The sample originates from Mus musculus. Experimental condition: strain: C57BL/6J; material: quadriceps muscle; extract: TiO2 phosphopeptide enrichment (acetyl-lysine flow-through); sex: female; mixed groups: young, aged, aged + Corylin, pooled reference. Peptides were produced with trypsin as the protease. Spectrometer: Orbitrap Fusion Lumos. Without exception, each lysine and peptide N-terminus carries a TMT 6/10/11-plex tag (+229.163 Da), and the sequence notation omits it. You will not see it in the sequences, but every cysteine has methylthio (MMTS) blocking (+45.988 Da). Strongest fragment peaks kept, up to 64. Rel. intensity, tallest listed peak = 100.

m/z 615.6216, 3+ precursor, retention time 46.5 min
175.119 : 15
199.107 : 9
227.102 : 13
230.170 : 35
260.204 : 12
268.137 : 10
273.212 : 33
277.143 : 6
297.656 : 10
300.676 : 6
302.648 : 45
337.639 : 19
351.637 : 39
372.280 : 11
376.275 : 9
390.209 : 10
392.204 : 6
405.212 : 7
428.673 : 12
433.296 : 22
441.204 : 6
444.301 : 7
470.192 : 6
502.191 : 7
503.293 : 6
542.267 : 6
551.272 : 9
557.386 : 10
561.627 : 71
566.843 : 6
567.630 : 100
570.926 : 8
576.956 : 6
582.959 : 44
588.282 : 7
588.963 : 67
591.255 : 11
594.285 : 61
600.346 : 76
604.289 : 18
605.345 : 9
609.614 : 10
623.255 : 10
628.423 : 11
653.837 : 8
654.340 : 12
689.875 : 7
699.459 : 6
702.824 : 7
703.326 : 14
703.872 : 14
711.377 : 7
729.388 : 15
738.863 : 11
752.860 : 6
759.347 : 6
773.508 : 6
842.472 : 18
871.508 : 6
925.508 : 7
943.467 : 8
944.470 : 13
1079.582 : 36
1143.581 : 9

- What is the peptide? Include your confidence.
  CRS[+79.9663]PGM[+15.9949]LEPLGSAR
Estimated probability: 0.90

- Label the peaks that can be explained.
  175.12  y1
390.21  y4
503.29  y5
600.35  y6
300.68  y6^2
729.39  y7
842.47  y8
1143.58  y11
268.14  b2^2
351.64  b3^2
428.67  b5^2
502.19  b6^2
623.26  b8^2
711.38  y7-H2O
925.51  y9-CH4SO
1079.58  y11-CH4SO
604.29  b3-H3PO4
302.65  b3-H3PO4^2
582.96  p-H3PO4^3
594.29  p-CH4SO^3
609.61  p-H2O^3
230.17  intact tag

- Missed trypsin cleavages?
  Number missed: 1, directly after R2.

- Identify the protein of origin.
  Serine/arginine repetitive matrix protein 2 (Srrm2, Q8BTI8), residues 2082 to 2095.

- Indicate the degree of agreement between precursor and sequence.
  The m/z calculates to 615.6188, so the error is +4.5 ppm.